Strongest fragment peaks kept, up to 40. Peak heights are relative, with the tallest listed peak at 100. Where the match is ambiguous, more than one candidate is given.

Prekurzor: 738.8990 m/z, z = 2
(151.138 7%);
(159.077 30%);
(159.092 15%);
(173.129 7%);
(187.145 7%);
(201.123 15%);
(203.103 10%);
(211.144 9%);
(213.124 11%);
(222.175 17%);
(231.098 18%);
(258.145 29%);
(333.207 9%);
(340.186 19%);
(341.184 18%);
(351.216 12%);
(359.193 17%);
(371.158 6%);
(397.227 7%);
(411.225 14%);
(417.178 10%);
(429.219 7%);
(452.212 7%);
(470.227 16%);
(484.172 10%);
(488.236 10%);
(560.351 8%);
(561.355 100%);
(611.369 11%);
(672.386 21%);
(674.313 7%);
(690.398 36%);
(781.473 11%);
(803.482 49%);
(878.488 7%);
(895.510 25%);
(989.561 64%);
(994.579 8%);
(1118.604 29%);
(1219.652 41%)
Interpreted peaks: 151.138 y1 | 159.077 b2 | 159.092 W immonium | 173.129 VT-28 internal | 201.123 VT internal | 203.103 TE-28 internal | 211.144 PL internal | 222.175 y2 | 231.098 TE internal | 258.145 b3 | 333.207 y3-18 | 340.186 LEP internal | 341.184 b4-18 | 351.216 y3 | 359.193 b4 | 411.225 PLEA internal | 417.178 TEW internal | 470.227 b5-18 | 488.236 b5 | 561.355 y5 | 672.386 y6-18 | 674.313 b6 | 690.398 y6 | 803.482 y7 | 989.561 y8 | 1118.604 y9 | 1219.652 y10
Peptide matches:
1. TGVTEWLEPLEAK[Label:2H(4)] | 0.99
Calculated monoisotopic mass: 1475.7810 Da; Mass error: +1.7 ppm; Explained intensity: 83%; Cleavages seen: 10 of 12; Protein: Protein zwilch homolog (ZWILCH, Q9H900); Protein's organism: Homo sapiens

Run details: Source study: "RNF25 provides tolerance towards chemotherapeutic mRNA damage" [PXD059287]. Species: Homo sapiens. Sample details: strain: HAP1; material: cells; dose: 5 µM; time: 4 hours; extract: diGly (ubiquitin remnant) peptide enrichment. Digestion: trypsin. The instrument was Q Exactive Plus, and the fragmentation method was HCD.